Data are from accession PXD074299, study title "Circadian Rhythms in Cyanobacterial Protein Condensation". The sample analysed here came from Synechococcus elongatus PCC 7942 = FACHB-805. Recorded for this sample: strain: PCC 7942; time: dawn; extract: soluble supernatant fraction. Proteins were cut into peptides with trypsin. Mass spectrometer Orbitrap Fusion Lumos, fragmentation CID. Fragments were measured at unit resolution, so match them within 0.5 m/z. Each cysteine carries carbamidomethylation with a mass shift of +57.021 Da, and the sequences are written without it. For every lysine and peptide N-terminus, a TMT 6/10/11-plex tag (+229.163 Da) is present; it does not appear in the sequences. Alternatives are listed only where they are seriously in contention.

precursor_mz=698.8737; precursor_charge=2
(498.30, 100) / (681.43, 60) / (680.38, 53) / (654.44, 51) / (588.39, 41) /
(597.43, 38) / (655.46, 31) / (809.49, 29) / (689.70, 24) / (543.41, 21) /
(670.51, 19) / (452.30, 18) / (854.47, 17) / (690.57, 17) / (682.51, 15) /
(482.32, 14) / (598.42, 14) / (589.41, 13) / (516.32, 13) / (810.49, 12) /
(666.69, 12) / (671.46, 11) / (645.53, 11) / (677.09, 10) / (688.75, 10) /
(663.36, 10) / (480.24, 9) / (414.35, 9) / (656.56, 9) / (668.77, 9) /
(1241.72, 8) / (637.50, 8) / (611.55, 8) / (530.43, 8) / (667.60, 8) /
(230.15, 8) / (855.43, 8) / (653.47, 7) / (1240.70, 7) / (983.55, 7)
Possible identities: {"ALEHEPTSQR": 0.99}
Modified residues: only the fixed ones | Molecular formula: C56[13C]4H98N17[15N]O20 | Backbone bonds with an ion: 4 of 9 | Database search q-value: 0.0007 | Precursor neutral mass: 1395.733 Da
Peak assignments: {"588.39": "y5", "854.47": "y7", "983.55": "y8", "414.35": "b2", "543.41": "b3", "680.38": "b4", "809.49": "b5", "589.41": "y5 13C", "810.49": "b5 13C", "855.43": "y7 13C"}